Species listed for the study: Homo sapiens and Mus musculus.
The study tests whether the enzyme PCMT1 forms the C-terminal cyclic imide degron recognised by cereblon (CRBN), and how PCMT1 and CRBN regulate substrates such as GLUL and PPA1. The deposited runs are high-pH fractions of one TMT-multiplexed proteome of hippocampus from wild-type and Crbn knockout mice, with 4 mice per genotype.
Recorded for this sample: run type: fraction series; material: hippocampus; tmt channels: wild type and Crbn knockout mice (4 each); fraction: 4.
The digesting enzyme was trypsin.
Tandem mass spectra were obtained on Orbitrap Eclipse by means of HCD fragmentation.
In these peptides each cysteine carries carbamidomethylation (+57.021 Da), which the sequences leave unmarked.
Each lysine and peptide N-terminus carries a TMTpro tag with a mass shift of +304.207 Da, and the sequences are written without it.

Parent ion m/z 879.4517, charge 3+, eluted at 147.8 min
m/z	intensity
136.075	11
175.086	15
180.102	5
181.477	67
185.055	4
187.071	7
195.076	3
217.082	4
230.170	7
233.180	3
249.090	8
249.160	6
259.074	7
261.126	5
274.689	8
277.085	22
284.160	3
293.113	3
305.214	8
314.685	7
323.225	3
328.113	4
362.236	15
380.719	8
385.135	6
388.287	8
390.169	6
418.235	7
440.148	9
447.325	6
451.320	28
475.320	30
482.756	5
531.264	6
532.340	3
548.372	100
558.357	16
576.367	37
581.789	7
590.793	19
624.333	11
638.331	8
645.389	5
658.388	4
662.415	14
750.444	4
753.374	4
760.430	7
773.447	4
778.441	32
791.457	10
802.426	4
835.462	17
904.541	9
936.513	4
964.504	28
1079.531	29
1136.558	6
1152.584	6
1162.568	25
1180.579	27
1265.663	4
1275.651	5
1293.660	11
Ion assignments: 136.08: imm Y, 187.07: internal-GE, 217.08: internal-DT, 249.09: internal-M(+15.99)E-CO, 259.07: internal-M(+15.99)E-H2O, 261.13: internal-LM(+15.99), 274.69: y2²⁺, 277.09: internal-M(+15.99)E, 293.11: internal-EY, 305.21: cleaved tag, 362.24: b1, 390.17: internal-LM(+15.99)E, 440.15: internal-M(+15.99)EY, 447.33: a2, 451.32: y1, 475.32: b2, 548.37: y2, 558.36: b3-H2O, 576.37: b3, 645.39: y3-NH3, 662.42: y3, 750.44: a4, 760.43: b4-H2O, 773.45: y4-H2O, 778.44: b4, 791.46: y4, 835.46: b5, 904.54: y5, 936.51: a6, 964.50: b6, 1079.53: b7, 1152.58: a8, 1162.57: b8-H2O, 1180.58: b8, 1265.66: a9, 1275.65: b9-H2O, 1293.66: b9
Candidate: GITW(+15.99)GEDTLM(+15.99)EYLENPK
Probability correct: 90%
Lower-ranked matches: n/a
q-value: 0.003
From protein: Cytochrome c, somatic (Cycs, P62897)
Location: 57-73
Species: Mus musculus
Observed mass: 2635.333 Da